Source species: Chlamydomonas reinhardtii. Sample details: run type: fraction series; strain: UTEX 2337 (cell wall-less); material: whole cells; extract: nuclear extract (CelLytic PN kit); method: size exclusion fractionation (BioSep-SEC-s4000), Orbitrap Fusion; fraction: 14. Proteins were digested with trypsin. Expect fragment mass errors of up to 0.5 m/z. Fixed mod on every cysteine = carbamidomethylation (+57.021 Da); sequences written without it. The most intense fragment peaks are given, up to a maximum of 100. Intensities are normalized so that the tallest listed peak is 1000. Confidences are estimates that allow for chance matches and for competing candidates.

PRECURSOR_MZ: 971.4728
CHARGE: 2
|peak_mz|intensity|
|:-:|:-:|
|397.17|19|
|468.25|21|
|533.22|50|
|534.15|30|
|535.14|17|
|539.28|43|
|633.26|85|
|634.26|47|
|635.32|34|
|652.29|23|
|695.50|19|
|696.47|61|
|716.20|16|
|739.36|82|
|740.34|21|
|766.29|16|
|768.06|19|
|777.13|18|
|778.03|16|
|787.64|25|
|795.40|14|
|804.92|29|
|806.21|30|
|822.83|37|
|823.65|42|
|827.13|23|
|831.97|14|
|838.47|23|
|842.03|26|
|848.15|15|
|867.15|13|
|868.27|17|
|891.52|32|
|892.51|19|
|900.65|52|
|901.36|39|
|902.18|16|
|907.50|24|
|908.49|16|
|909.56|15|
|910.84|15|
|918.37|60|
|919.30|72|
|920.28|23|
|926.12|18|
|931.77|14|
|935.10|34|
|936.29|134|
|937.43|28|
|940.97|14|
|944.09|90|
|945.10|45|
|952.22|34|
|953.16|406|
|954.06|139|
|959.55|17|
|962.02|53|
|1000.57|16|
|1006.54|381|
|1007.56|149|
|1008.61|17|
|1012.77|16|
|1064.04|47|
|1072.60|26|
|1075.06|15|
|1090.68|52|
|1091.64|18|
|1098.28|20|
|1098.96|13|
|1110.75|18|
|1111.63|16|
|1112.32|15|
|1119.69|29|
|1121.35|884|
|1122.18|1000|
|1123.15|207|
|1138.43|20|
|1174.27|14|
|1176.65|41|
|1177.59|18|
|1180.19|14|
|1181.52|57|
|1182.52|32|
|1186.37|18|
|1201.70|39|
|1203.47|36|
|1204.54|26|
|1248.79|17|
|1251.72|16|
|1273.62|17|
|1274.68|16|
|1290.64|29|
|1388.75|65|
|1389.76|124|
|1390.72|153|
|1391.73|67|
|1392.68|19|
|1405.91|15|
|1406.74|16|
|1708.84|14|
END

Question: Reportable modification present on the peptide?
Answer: No reportable modification.

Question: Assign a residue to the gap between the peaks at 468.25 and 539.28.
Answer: The separation is 71.03, consistent with alanine (A) at residue mass 71.04.

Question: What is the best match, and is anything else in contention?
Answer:
- AAFSCDNGLPAVSIAAYSK - 0.99

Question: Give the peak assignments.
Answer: 468.25 [y4] | 539.28 [y5] | 739.36 [y7] | 740.34 [y7 isotope] | 806.21 [b8-NH3] | 827.13 [y16^2+] | 838.47 [y8] | 900.65 [y17^2+] | 918.37 [b9-H2O] | 919.30 [b9-NH3] | 920.28 [b9-NH3 isotope] | 936.29 [b9] | 937.43 [b9 isotope] | 1006.54 [y10] | 1007.56 [y10 isotope] | 1119.69 [y11] | 1176.65 [y12] | 1177.59 [y12 isotope] | 1203.47 [b12] | 1204.54 [b12 isotope] | 1388.75 [y14-NH3]

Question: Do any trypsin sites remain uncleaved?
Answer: None.

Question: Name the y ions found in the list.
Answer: y4, y5, y7, y8, y10, y11, y12, y16 and y17.

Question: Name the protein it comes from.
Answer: Uncharacterized protein (CHLRE_04g217914v5, A0A2K3DTF4), residues 238 to 256.